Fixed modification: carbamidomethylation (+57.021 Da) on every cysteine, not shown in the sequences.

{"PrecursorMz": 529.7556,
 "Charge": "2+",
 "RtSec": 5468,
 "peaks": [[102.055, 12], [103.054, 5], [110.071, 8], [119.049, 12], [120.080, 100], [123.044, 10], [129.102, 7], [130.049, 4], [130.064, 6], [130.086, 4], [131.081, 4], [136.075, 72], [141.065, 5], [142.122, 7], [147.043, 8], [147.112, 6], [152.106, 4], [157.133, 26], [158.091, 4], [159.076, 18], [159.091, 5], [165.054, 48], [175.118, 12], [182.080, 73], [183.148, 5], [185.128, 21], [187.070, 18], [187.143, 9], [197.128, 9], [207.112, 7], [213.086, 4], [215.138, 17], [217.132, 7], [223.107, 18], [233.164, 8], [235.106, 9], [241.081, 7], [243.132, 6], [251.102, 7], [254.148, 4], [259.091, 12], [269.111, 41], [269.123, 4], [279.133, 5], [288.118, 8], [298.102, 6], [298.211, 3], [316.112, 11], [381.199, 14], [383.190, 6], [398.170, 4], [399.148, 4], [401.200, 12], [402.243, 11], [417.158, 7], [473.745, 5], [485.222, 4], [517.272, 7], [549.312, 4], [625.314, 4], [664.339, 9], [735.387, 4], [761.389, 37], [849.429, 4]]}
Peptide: LTGEELFSY (confident, 98%)
Precursor error: -0.1 ppm; Bond coverage: 4 of 8; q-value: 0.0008; Neutral mass: 1057.497 Da; Order not fixed by the main ion series: L1-T2, G3-E4, E5-F7
Peak labels: y1 (182.080); y2 (269.111); b2 (215.138); b4 (401.200); y2-H2O (251.102); y3-H2O (398.170); b2-H2O (197.128); b3-H2O (254.148); b4-H2O (383.190); b6-H2O (625.314); a2 (187.143); TG-CO internal (131.081); TG-H2O internal (141.065); TG internal (159.076); GE internal (187.070); FS-CO internal (207.112); FS internal (235.106); EE-H2O internal (241.081); EL internal (243.132); EE internal (259.091); TGE internal (288.118); GEE-H2O internal (298.102); GEE internal (316.112); TGEE internal (417.158); Imm-E (102.055); Imm-F (120.080); Imm-Y (136.075)

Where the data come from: Taxon: Brugia malayi. Recorded for this sample: material: microfilariae; time: microfilariae; treatment: PNGase F deglycosylation in 18O water; extract: total tryptic peptides (no enrichment). The sample was digested using trypsin. Instrument: Q Exactive (fragmentation by HCD).